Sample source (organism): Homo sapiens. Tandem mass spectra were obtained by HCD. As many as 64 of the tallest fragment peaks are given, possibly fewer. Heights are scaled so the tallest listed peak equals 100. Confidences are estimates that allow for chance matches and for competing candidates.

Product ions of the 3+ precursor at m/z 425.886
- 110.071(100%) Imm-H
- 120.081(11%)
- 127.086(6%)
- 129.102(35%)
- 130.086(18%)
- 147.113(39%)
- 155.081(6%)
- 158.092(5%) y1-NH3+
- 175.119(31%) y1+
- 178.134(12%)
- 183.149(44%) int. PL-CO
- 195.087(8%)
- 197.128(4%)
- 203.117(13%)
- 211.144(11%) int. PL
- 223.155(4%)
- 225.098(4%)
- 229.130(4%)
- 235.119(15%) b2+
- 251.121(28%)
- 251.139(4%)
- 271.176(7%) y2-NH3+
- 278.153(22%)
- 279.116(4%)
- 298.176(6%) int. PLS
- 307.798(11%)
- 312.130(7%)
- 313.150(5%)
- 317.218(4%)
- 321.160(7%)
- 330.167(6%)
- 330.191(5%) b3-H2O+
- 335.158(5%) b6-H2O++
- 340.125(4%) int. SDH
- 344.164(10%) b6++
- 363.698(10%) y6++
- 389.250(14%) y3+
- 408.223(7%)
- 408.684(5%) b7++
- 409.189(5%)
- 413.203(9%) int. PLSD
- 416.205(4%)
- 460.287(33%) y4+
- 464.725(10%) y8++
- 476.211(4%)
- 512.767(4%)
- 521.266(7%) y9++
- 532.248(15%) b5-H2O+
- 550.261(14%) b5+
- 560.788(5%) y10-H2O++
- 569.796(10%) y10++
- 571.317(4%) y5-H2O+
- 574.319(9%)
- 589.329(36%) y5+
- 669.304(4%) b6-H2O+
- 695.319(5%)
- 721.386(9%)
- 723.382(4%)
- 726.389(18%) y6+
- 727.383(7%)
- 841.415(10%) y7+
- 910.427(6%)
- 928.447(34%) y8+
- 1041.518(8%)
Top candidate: HPLSDHEATLR
Certainty: 50%
Next best: HPISDHEATLR (50%)
Mass alone cannot separate the I and L versions.
Precursor neutral mass: 1274.636 Da